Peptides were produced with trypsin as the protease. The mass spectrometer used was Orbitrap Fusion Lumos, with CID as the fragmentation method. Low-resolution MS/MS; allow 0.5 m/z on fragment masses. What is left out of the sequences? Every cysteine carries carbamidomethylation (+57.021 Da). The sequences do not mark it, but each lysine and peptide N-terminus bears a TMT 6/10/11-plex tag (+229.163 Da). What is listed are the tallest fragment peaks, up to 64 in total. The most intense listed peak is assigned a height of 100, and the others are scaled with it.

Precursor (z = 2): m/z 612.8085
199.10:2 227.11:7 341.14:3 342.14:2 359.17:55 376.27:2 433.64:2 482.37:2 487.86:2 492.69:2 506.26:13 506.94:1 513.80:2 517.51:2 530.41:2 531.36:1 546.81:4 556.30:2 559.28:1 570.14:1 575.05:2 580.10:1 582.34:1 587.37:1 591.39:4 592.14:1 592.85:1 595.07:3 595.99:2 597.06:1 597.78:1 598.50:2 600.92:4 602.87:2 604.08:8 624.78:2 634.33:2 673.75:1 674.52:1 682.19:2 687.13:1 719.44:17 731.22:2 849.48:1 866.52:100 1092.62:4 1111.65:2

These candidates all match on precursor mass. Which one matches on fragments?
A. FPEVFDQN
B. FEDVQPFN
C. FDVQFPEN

The peptide is FDVQFPEN (C).

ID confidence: very strong, 99%
Fragment ions: y3-18 (341.14); y3 (359.17); y4 (506.26); b3 (591.39); parent-18^2+ (604.08); b4 (719.44); b5 (866.52); b7 (1092.62)